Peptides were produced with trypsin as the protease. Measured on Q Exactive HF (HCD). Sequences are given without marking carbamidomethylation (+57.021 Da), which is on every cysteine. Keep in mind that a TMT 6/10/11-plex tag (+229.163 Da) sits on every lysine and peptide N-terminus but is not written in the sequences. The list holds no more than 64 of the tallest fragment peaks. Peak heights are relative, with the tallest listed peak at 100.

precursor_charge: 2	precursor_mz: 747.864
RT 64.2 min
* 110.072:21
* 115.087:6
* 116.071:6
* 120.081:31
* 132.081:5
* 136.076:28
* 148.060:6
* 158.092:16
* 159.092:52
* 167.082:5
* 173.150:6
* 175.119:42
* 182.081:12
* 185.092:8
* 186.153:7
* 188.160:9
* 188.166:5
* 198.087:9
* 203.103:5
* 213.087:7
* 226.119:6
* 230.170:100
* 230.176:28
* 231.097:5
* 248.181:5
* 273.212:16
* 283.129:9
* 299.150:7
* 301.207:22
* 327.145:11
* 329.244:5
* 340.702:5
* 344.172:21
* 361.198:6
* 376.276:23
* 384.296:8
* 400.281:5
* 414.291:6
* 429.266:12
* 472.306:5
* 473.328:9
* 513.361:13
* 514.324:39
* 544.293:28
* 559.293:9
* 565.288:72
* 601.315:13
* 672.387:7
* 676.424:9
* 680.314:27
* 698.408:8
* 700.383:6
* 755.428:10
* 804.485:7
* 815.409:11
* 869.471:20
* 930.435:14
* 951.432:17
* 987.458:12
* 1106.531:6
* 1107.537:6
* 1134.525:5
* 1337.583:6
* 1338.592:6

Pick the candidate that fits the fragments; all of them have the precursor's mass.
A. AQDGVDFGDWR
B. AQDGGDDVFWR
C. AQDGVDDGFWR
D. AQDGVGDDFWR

Answer: C (AQDGVDDGFWR). In terms of matched b and y ions, the counts are 11 for A, 9 for B, 14 for C and 10 for D.

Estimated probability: 99%
What each peak is:
  175.119 y_1+
  361.198 y_2+
  565.288 y_4+
  680.314 y_5+
  951.432 y_8+
  301.207 b_1+
  429.266 b_2+
  544.293 b_3+
  601.315 b_4+
  700.383 b_5+
  815.409 b_6+
  930.435 b_7+
  987.458 b_8+
  1134.525 b_9+
  158.092 y_1-NH3+
  344.172 y_2-NH3+
  273.212 a_1+
  672.387 a_5+
  1106.531 a_9+
  120.081 Imm-F
  159.092 Imm-W
  230.170 intact tag
  1107.537 a_9+ 13C